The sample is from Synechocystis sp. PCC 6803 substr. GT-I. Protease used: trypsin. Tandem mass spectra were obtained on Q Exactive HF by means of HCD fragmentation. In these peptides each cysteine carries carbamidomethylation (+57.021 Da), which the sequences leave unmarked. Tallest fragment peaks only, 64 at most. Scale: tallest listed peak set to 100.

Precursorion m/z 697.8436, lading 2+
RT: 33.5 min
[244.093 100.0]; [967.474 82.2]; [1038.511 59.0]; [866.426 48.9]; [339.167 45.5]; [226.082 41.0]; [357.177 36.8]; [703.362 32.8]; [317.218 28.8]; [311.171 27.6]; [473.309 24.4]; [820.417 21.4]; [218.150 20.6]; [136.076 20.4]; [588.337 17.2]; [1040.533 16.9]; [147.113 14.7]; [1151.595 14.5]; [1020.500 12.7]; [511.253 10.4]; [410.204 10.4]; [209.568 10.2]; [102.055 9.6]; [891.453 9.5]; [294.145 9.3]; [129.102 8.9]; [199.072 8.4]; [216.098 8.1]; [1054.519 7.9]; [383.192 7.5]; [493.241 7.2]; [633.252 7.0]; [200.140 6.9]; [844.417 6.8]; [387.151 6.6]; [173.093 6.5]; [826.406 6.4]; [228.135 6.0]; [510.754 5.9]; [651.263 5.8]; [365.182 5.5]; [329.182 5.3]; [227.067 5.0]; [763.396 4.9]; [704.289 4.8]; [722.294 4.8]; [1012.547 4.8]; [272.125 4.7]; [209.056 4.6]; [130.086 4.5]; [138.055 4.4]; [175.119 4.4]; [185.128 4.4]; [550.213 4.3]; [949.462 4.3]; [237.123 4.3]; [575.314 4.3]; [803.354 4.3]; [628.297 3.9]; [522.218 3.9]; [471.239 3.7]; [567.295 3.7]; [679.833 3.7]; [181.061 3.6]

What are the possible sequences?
{"ENLATYDDGVVAK": "almost certain"}

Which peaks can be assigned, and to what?
102.055 is a1+; 129.102 is y1-H2O+; 130.086 is y1-NH3+; 136.076 is Imm-Y; 147.113 is y1+; 173.093 is AT internal; 185.128 is LA internal; 200.140 is y2-H2O+; 216.098 is a2+; 218.150 is y2+; 226.082 is b2-H2O+; 227.067 is b2-NH3+; 228.135 is NL internal; 244.093 is b2+; 272.125 is DGV internal; 317.218 is y3+; 329.182 is a3+; 339.167 is b3-H2O+; 357.177 is b3+; 387.151 is DDGV internal; 410.204 is b4-H2O+; 473.309 is y5+; 510.754 is y10-H2O++; 511.253 is b5-H2O+; 567.295 is y11-H2O++; 588.337 is y6+; 703.362 is y7+; 866.426 is y8+; 949.462 is y9-H2O+; 967.474 is y9+; 1020.500 is y10-H2O+; 1038.511 is y10+; 1151.595 is y11+

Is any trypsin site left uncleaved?
No.

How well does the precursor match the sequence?
We calculate m/z 697.8435, so the error is +0.1 ppm.

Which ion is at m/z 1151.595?
The annotation at m/z 1151.595 is y11+, which stands for the last 11 residues (LATYDDGVVAK), charge 1+.